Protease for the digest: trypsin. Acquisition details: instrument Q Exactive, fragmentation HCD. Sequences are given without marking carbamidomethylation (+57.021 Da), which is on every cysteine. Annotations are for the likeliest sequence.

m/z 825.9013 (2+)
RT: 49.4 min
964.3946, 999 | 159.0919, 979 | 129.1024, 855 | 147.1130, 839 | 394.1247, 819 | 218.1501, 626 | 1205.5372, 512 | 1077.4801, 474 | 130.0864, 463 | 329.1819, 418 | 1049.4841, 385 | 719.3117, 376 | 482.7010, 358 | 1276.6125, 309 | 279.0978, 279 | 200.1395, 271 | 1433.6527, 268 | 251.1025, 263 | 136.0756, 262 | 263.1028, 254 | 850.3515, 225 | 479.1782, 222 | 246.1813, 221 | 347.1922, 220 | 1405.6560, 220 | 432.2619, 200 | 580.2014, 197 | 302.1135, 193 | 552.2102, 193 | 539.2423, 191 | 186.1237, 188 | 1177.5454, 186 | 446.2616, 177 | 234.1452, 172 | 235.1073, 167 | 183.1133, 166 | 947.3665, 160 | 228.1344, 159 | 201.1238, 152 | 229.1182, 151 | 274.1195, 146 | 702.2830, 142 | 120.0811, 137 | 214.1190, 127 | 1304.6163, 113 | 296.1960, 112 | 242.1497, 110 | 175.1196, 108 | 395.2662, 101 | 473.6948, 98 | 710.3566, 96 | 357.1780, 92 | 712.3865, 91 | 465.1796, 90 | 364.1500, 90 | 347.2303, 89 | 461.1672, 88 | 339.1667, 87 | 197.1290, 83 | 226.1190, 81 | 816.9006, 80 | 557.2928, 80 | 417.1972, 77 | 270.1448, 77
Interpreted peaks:
964.3946 → b7
129.1024 → y1-H2O
147.1130 → y1
218.1501 → y2
1205.5372 → b9
1077.4801 → b8
130.0864 → y1-NH3
329.1819 → y3-H2O
1049.4841 → a8
719.3117 → b5
482.7010 → b7++
1276.6125 → a10
279.0978 → YD internal
200.1395 → y2-H2O
1433.6527 → b11
251.1025 → YD-CO internal
136.0756 → imm. Y
850.3515 → b6
347.1922 → y3
1405.6560 → a11
539.2423 → b8++
1177.5454 → a9
446.2616 → y4
947.3665 → b7-NH3
228.1344 → NI internal
201.1238 → y2-NH3
229.1182 → VE internal
702.2830 → b5-NH3
1304.6163 → b10
242.1497 → IQ internal
473.6948 → b7-H2O++
357.1780 → QVE internal
339.1667 → QVE-H2O internal
816.9006 → p-H2O++
557.2928 → y5-NH3
Proposed sequence: (ac)-QNRYDMNIQVEAK, probability 0.80